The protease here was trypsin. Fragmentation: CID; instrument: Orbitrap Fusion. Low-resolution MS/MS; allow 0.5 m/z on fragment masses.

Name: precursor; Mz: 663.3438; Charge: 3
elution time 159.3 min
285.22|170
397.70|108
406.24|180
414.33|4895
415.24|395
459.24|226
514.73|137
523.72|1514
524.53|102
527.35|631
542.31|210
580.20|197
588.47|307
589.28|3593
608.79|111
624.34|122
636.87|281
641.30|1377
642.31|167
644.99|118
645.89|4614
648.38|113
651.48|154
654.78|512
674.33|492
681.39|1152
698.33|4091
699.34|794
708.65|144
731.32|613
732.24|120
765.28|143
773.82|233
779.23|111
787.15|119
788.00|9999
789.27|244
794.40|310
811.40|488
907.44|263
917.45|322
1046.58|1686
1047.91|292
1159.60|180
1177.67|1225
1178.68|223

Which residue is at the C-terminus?
R, arginine.

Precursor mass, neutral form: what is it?
With 1.00728 as the proton mass, (m/z − 1.00728) × 3 = 1987.010 Da.

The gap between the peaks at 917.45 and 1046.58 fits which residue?
The gap is 129.13, which matches glutamate (E), residue mass 129.04.

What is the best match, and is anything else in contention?
(tmt)-YTFFEEMLGNIPAAR
Certainty: 99%

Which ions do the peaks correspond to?
414.33 y4
415.24 y4 isotope
459.24 b5 2+
523.72 b6 2+
527.35 y5
589.28 b7 2+
636.87 b8-H2O 2+
641.30 y6 or b3
645.89 b8 2+
681.39 y7-NH3
698.33 y7
699.34 y7 isotope
731.32 b10 2+
788.00 b11 2+
789.27 y14-H2O 2+
794.40 y8-NH3
811.40 y8
907.44 b14 2+
917.45 b5
1046.58 b6
1177.67 b7
1178.68 b7 isotope